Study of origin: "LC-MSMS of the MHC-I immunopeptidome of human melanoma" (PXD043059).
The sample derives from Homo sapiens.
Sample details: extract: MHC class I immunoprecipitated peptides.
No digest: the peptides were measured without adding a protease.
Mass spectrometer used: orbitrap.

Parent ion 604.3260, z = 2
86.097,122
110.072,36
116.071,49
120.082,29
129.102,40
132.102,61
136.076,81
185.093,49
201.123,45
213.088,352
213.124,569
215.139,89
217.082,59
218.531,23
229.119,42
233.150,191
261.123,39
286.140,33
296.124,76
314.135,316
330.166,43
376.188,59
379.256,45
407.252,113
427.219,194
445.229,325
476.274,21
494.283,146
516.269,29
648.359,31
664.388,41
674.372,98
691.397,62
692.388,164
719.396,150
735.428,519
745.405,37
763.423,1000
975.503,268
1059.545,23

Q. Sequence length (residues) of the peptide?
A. Residue count: 11.

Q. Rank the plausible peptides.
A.
1) RHISPTAPDTL (0.99)

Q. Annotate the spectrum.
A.
- y1+ +L, 132.10
- y2+ +T, 233.15
- y4+ +PD, 445.23
- y5+ +A, 516.27
- b3+ +RHI, 407.25
- b4+ +S, 494.28
- b6+ +PT, 692.39
- b7+ +A, 763.42
- b9+ +PD, 975.50
- y2-H2O+, 215.14
- y3-H2O+, 330.17
- y4-H2O+, 427.22
- b4-H2O+, 476.27
- b6-H2O+, 674.37
- b7-H2O+, 745.41
- a3+, 379.26
- a6+, 664.39
- a7+, 735.43
- internal-SP, 185.09
- internal-IS, 201.12
- internal-PD, 213.09
- internal-DT, 217.08
- internal-SPT, 286.14
- internal-PDT-H2O, 296.12
- internal-PDT, 314.14
- imm. L/I, 86.10
- imm. H, 110.07

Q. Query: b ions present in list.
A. b3, b4, b6, b7 and b9.